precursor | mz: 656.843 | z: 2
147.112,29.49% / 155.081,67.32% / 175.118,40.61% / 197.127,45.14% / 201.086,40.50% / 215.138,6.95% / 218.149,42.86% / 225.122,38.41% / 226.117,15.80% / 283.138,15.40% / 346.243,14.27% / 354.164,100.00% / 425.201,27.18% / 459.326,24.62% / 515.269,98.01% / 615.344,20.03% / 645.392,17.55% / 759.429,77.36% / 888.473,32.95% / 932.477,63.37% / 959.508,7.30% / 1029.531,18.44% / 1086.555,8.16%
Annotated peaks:
| m/z | ion |
|---|---|
| 147.112 | y1 +K |
| 218.149 | y2 +A |
| 346.243 | y3 +K |
| 459.326 | y4 +L |
| 645.392 | y6 +AD |
| 759.429 | y7 +N |
| 888.473 | y8 +E |
| 959.508 | y9 +A |
| 225.122 | b2 +[Gln->pyro-Glu]-QL |
| 354.164 | b3 +E |
| 425.201 | b4 +A |
| 197.127 | a2 |
| 201.086 | internal-EA |
Call: [Gln->pyro-Glu]-QLEAENADLKAK [0.99]
Elemental formula: C56H93N15O21
Theoretical neutral mass: 1311.6670 Da
Bond coverage: 9 of 11

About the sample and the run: Proteolysis was carried out with trypsin. Analysis was carried out on Q Exactive.